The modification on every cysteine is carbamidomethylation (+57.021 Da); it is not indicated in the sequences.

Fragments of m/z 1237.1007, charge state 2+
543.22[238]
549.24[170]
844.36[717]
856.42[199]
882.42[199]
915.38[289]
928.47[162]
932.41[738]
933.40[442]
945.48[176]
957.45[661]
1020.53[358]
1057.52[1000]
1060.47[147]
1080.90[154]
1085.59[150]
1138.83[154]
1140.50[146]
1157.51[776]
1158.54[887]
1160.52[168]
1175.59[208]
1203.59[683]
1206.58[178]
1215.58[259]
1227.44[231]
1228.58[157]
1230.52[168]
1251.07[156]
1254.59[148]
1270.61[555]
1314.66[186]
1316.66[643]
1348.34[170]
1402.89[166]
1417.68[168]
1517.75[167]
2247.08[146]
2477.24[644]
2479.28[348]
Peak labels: {"549.24": "y4", "844.36": "b8", "915.38": "y7-NH3", "928.47": "y15-H2O(2+)", "932.41": "y7", "957.45": "b9", "1060.47": "y8", "1140.50": "y9-NH3", "1157.51": "y9", "1175.59": "a11", "1203.59": "b11", "1228.58": "prec-NH3(2+)", "1270.61": "y10", "1316.66": "b12", "1417.68": "y11"}
Top candidate: AQGLTEEDIVFLPQPDK(+43.01)CIQE, probability 0.40
Neutral mass: 2472.187 Da

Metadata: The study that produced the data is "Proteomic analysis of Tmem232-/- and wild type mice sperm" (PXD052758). Taxonomy: Mus musculus. Experimental condition: material: sperm from caudal epididymis; time: 8 weeks old; multiplexed genotypes: Tmem232 knockout and wild type. The protease here was trypsin. Spectrometer: timsTOF Pro. Charge deconvolution was applied to those fragments whose charge was readable.